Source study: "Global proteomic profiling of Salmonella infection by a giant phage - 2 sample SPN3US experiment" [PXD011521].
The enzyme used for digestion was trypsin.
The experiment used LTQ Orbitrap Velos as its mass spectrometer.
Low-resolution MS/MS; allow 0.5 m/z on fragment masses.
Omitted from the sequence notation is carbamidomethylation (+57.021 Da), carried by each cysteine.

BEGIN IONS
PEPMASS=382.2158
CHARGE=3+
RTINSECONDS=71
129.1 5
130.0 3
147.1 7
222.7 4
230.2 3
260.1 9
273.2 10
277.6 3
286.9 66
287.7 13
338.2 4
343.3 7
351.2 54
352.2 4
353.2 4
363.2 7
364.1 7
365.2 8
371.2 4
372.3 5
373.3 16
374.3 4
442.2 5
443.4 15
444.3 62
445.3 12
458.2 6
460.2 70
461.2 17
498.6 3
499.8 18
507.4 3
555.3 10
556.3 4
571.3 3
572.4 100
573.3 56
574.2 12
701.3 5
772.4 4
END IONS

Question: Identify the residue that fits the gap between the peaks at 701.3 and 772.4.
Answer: With a residue mass of 71.0, alanine (A) matches the gap of 71.1.

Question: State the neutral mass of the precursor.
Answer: Multiplying (m/z − 1.00728) by 3 gives a neutral mass of 1143.626 Da.

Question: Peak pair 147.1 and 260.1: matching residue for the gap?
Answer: The observed gap, 113.0, agrees with the residue mass of leucine or isoleucine (L/I), 113.1.

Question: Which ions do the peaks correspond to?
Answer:
y1 147.1
y2 260.1
y3 373.3
y4 444.3
y4²⁺ 222.7
y5 572.4
y5²⁺ 286.9
y6²⁺ 343.3
y10²⁺ 507.4
b5 460.2
b7 701.3
b7²⁺ 351.2
b8 772.4
b10²⁺ 499.8
y1-H2O 129.1
b5-H2O 442.2
y8²⁺ or b9²⁺ 443.4
y5-NH3 or b6-H2O 555.3
y3 M+1 374.3
y4 M+1 445.3
b5 M+1 461.2

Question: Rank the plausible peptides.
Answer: MGAEAIQALLK (secure)

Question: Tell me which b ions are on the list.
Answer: b5, b7, b8 and b10.

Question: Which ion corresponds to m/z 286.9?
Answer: At m/z 286.9 the ion is y5²⁺, which denotes the last 5 residues (QALLK), charge 2+.

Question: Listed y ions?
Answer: y1, y2, y3, y4, y5, y6 and y10.